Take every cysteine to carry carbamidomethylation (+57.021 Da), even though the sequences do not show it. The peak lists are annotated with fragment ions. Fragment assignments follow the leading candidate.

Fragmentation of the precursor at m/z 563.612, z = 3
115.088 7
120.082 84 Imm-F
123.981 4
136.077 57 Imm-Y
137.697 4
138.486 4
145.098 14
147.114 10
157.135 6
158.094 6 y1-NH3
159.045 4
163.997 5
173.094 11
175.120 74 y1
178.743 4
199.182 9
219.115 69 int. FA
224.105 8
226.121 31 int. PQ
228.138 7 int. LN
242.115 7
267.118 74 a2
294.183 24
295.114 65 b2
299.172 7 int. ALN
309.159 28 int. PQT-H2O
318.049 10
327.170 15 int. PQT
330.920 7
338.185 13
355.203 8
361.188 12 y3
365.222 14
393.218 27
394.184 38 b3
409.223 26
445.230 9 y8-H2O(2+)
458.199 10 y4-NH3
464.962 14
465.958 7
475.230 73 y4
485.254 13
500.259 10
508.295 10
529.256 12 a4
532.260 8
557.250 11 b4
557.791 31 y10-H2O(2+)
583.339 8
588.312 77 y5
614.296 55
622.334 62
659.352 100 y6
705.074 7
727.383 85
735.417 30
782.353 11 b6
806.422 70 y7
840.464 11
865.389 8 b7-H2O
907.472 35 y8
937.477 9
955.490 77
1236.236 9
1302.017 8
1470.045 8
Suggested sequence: YMVYPQTFALNADR
Confidence: 99%
Modified residues: none; Intensity explained: 61%; Bonds covered: 10 of 13; Protein: Large ribosomal subunit protein mL65 (MRPS30, Q9NP92); Taxon: Homo sapiens; Measured neutral mass: 1687.814 Da; Stretches of unproven order: Y1-M2, P5-Q6, A12-D13

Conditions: The biological source of the sample is Homo sapiens. Proteolytic enzyme: trypsin. Acquired with HCD fragmentation.